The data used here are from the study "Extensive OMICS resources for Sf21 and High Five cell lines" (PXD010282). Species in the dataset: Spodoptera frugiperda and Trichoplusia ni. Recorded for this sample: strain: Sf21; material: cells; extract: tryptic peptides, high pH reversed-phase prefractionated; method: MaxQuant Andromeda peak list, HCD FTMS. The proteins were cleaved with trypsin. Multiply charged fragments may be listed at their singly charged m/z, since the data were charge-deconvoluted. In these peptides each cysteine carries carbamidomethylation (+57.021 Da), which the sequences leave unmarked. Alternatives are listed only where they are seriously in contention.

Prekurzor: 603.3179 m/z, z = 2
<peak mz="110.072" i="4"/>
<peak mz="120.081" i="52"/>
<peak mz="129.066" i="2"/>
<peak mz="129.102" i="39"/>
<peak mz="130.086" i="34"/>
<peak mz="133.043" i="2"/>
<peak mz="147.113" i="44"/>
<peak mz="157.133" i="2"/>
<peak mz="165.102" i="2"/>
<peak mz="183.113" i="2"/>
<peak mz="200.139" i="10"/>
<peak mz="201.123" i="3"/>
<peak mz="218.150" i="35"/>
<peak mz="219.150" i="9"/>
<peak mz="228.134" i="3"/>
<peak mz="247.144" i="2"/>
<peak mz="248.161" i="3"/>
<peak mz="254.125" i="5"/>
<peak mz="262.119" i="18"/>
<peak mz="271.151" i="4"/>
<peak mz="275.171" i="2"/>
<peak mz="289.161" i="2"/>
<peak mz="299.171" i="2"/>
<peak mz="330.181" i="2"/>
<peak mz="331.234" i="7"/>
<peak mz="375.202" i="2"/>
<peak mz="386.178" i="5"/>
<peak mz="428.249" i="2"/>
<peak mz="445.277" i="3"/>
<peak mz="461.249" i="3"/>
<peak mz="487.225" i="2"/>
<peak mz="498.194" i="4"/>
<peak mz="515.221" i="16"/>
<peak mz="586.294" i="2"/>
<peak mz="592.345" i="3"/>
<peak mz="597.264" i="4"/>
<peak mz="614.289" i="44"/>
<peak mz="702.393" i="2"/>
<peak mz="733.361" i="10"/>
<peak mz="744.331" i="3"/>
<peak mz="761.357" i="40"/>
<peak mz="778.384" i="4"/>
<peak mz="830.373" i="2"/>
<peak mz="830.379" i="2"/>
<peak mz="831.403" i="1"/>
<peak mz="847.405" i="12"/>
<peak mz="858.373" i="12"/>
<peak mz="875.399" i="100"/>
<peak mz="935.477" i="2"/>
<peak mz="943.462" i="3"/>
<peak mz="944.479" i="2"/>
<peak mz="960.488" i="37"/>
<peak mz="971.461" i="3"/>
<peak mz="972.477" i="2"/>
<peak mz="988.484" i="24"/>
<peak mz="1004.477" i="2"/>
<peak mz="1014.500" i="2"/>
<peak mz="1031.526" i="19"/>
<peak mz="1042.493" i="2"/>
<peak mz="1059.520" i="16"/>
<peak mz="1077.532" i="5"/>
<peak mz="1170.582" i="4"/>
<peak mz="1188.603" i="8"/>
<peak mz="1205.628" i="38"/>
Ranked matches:
1. NRDEVFNLAK 0.99
PTMs: none
Chemical formula: C52H84N16O17
Precursor error: +1.0 ppm
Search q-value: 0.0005
Assignments:
875.399,b7
120.081,F immonium
614.289,b5
147.113,y1
761.357,b6
129.102,y1-H2O
1205.628,p
960.488,a8
218.150,y2
130.086,y1-NH3
988.484,b8
1031.526,a9
262.119,internal FN
515.221,b4
1059.520,b9
847.405,a7
858.373,b7-NH3
733.361,a6
200.139,y2-H2O
219.150,internal VF-CO
331.234,y3
386.178,b3
254.125,b2-NH3
271.151,b2
498.194,b4-NH3
597.264,b5-NH3
445.277,y4
592.345,y5
201.123,y2-NH3
744.331,b6-NH3
228.134,internal NL
971.461,b8-NH3
1042.493,b9-NH3
487.225,a4
935.477,y8
247.144,internal VF
375.202,internal FNL
586.294,a5
299.171,internal NLA
428.249,y4-NH3